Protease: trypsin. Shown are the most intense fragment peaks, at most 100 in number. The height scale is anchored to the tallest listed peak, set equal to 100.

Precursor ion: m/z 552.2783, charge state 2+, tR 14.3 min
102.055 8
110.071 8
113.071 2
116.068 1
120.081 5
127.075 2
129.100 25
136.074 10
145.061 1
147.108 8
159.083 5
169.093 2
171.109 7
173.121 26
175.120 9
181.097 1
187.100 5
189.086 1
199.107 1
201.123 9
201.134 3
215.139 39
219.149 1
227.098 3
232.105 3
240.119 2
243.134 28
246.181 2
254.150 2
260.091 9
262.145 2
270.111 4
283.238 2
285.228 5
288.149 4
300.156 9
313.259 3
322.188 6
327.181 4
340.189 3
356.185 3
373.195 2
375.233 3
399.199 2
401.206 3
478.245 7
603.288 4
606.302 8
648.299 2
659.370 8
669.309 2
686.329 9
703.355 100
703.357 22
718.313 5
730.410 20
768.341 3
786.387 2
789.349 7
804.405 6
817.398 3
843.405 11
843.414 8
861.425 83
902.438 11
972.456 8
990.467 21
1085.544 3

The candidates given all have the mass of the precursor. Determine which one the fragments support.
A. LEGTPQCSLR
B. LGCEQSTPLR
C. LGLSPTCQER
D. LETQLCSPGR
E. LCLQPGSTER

The answer is LEGTPQCSLR, option A.

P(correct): 0.99
Fragment assignments: 102.055 Imm-E; 175.120 y1+; 181.097 int. TP-H2O; 199.107 int. TP; 201.123 int. SL; 215.139 a2+; 243.134 b2+; 300.156 b3+; 375.233 y3+; 401.206 b4+; 478.245 y4+; 606.302 y5+; 686.329 y6-NH3+; 703.355 y6+; 786.387 y7-H2O+; 804.405 y7+; 843.414 y8-H2O+; 861.425 y8+; 972.456 y9-H2O+; 990.467 y9+